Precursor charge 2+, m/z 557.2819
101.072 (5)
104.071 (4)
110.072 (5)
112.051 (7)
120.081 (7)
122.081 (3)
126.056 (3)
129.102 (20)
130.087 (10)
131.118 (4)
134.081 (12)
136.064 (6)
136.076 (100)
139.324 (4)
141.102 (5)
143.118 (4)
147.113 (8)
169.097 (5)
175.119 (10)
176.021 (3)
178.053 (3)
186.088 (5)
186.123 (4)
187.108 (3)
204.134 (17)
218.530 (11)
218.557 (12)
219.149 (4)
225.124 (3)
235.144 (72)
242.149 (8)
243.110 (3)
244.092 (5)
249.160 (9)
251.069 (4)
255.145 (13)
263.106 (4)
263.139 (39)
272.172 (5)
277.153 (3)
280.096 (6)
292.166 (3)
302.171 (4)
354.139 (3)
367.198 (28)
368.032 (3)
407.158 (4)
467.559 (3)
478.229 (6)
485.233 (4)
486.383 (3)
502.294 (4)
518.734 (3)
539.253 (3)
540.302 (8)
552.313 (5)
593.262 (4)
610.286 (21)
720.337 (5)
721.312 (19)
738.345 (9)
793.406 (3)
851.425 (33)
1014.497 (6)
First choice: VYLQNE(+57.02)YK (prob. 50%) / VYLQNEYK(+57.02) (prob. 10%)
Observed mass: 1112.549 Da
Marked peaks (top candidate):
  101.072 Q immonium
  129.102 y1-H2O
  130.087 y1-NH3
  136.076 Y immonium
  147.113 y1
  235.144 a2
  242.149 int. LQ
  243.110 int. QN
  263.139 b2
  292.166 y2-H2O
  478.229 y3-H2O
  593.262 y4-NH3
  610.286 y4
  720.337 y5-H2O
  721.312 y5-NH3
  738.345 y5
  851.425 y6
  1014.497 y7

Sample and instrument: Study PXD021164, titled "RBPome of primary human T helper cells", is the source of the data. The sample comes from Homo sapiens. Sample conditions: material: CD4+ T helper cells (TH0 culture); treatment: UV crosslinking; extract: oligo-dT RNA interactome capture eluate, RNase treated. Protease used: trypsin. For these measurements the instrument was Q Exactive HF and fragmentation was done by HCD.